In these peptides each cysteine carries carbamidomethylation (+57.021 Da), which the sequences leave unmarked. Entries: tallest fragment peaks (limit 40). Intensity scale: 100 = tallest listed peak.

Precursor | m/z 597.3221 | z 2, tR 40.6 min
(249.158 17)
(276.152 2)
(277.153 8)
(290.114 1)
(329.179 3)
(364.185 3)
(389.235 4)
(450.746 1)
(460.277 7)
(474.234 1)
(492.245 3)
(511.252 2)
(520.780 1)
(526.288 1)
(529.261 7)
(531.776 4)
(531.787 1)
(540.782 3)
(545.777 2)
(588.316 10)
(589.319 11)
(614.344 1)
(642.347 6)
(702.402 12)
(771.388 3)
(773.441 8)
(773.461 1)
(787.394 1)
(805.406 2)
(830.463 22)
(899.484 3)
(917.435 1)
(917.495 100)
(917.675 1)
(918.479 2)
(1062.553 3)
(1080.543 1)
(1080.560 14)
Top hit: LYSGALEAIEK
Confidence: very high, 99%
Alternative assignments: none found
Chemical formula: C54H88N12O18 | Theoretical neutral mass: 1192.6340 Da | Mass error: -3.6 ppm | Share of listed intensity explained: 89% | Order taken from the database: E10-K11
Peak assignments:
(249.158 17) (a2)
(276.152 2) (y2)
(277.153 8) (b2)
(290.114 1) (unknown)
(329.179 3) (int. SGAL)
(364.185 3) (b3)
(389.235 4) (y3)
(450.746 1) (unknown)
(460.277 7) (y4)
(474.234 1) (b5-18)
(492.245 3) (b5)
(511.252 2) (unknown)
(520.780 1) (unknown)
(526.288 1) (unknown)
(529.261 7) (unknown)
(531.776 4) (y10-18^2+)
(531.787 1) (unknown)
(540.782 3) (y10^2+)
(545.777 2) (unknown)
(588.316 10) (precursor-18^2+)
(589.319 11) (y5)
(614.344 1) (unknown)
(642.347 6) (unknown)
(702.402 12) (y6)
(771.388 3) (unknown)
(773.441 8) (y7)
(773.461 1) (unknown)
(787.394 1) (b8-18)
(805.406 2) (b8)
(830.463 22) (y8)
(899.484 3) (y9-18)
(917.435 1) (unknown)
(917.495 100) (y9)
(917.675 1) (unknown)
(918.479 2) (b9)
(1062.553 3) (y10-18)
(1080.543 1) (unknown)
(1080.560 14) (y10)

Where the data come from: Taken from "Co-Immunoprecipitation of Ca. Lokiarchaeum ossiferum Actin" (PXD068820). The material is from Candidatus Lokiarchaeum ossiferum. Experimental condition: material: formaldehyde-crosslinked cell lysate; treatment: anti-Lokiactin antibody pull-down; extract: immunoprecipitation, on-bead digest. The peptides result from digestion with trypsin. Spectra were acquired on timsTOF HT.